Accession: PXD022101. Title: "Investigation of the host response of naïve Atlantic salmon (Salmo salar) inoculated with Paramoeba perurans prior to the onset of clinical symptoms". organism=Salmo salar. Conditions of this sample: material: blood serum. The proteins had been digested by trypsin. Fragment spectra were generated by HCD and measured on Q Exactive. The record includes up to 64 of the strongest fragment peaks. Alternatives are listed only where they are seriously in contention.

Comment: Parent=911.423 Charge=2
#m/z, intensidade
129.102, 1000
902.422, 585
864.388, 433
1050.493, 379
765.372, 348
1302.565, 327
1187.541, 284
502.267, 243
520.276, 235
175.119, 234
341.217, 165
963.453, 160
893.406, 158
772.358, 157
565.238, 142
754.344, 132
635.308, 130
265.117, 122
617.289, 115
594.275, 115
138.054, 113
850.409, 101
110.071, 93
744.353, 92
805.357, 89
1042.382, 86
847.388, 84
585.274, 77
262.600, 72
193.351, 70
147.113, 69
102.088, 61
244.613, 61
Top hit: EYKVDHSVGLEC[Carbamidomethyl]TER
Est. probability: 99%
Theoretical neutral mass: 1820.8363 Da | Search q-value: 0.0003 | Source protein: Complement component C6 (CO6, C0H9G0)
Assignments: 902.42 (p-H2O^2+) | 864.39 (y7) | 1050.49 (y9) | 765.37 (y13^2+) | 1302.57 (y11) | 1187.54 (y10) | 502.27 (b4-H2O) | 520.28 (b4) | 175.12 (y1) | 963.45 (y8) | 772.36 (b6) | 565.24 (y4) | 754.34 (b6-H2O) | 635.31 (b5) | 265.12 (a2) | 617.29 (b5-H2O) | 594.28 (y10^2+) | 110.07 (imm H) | 585.27 (y10-H2O^2+)